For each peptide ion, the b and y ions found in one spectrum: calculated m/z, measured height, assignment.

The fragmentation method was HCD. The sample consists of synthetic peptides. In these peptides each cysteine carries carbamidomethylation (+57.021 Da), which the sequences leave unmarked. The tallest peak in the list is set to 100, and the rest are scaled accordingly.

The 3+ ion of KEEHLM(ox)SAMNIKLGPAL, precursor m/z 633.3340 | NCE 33
132.1019 (100%) y1
203.1390 (15%) y2
258.1448 (17%) b2
262.6268 (9%) b4^2
300.1918 (75%) y3
319.1689 (29%) b5^2
357.2133 (51%) y4
387.1874 (12%) b3
392.6866 (69%) b6^2
436.2025 (64%) b7^2
470.2973 (30%) y5
471.7211 (78%) b8^2
524.2463 (80%) b4
537.2413 (25%) b9^2
594.2628 (33%) b10^2
598.3923 (97%) y6
637.3304 (43%) b5
650.8049 (12%) b11^2
711.4763 (33%) y7
771.3943 (5%) b13^2
784.3658 (11%) b6
799.9051 (6%) b14^2
825.5193 (43%) y8
871.3978 (4%) b7
883.9500 (4%) b16^2
942.4349 (18%) b8
956.5598 (23%) y9
1027.5969 (4%) y10
1073.4755 (7%) b9
1114.6289 (6%) y11
1187.5183 (9%) b10
1300.6024 (7%) b11

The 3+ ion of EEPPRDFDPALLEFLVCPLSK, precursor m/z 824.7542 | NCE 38
147.1128 (9%) y1
234.1448 (36%) y2
259.0925 (9%) b2
347.2289 (11%) y3
444.2816 (100%) y4
604.3123 (54%) y5
634.3013 (13%) b11^2
703.3807 (39%) y6
816.4648 (28%) y7
963.5332 (28%) y8
986.4214 (68%) b8
1092.5758 (18%) y9
1154.5112 (45%) b10
1205.6599 (13%) y10
1267.5953 (30%) b11

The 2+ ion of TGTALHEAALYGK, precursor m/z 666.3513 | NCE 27
147.1128 (20%) y1
159.0764 (6%) b2
204.1343 (77%) y2
260.1241 (19%) b3
331.1612 (28%) b4
367.1976 (59%) y3
426.7141 (2%) b9^2
444.2453 (20%) b5
444.7323 (26%) y8^2
480.2816 (16%) y4
483.2562 (2%) b10^2
501.2744 (20%) y9^2
536.7929 (27%) y10^2
551.3188 (12%) y5
581.3042 (26%) b6
587.3168 (42%) y11^2
593.2986 (2%) b12^2
615.8275 (21%) y12^2
622.3559 (27%) y6
710.3468 (21%) b7
751.3985 (45%) y7
781.3839 (14%) b8
852.4210 (37%) b9
888.4574 (100%) y8
965.5051 (51%) b10
1001.5414 (29%) y9
1072.5786 (11%) y10
1128.5684 (30%) b11
1173.6262 (3%) y11
1185.5898 (13%) b12

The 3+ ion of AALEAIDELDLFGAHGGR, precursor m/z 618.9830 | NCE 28
143.0815 (11%) b2
232.1404 (1%) y2
256.1656 (19%) b3
277.6433 (1%) y6^2
289.1619 (8%) y3
351.1775 (2%) y7^2
385.2082 (12%) b4
407.7196 (3%) y8^2
426.2208 (9%) y4
456.2453 (12%) b5
465.2330 (6%) y9^2
497.2579 (4%) y5
521.7751 (9%) y10^2
554.2794 (24%) y6
569.3293 (3%) b6
586.2964 (18%) y11^2
643.8098 (64%) y12^2
684.3563 (1%) b7
700.3519 (59%) y13^2
701.3478 (24%) y7
735.8704 (100%) y14^2
800.3917 (67%) y15^2
814.4318 (11%) y8
856.9338 (30%) y16^2
892.4523 (2%) y17^2
929.4588 (17%) y9
1041.5099 (1%) b10
1042.5428 (8%) y10
1171.5854 (3%) y11
1286.6124 (8%) y12

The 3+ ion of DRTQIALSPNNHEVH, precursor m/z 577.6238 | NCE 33
156.0768 (51%) y1
251.1244 (6%) b4^2
255.1452 (14%) y2
261.1270 (4%) y4^2
272.1353 (2%) b2
307.6665 (13%) b5^2
318.1484 (3%) y5^2
343.1850 (27%) b6^2
373.1830 (2%) b3
375.1699 (5%) y6^2
384.1878 (8%) y3
399.7271 (4%) b7^2
423.6963 (78%) y7^2
443.2431 (9%) b8^2
467.2123 (28%) y8^2
501.2416 (54%) b4
521.2466 (11%) y4
523.7543 (2%) y9^2
559.2729 (1%) y10^2
614.3256 (56%) b5
635.2896 (11%) y5
685.3628 (100%) b6
730.3680 (5%) y13^2
738.8631 (15%) b13^2
749.3325 (15%) y6
788.3973 (6%) b14^2
798.4468 (46%) b7
846.3853 (54%) y7
885.4789 (36%) b8
933.4173 (19%) y8
1046.5013 (7%) y9
1096.5746 (2%) b10
1117.5385 (3%) y10
1210.6174 (3%) b11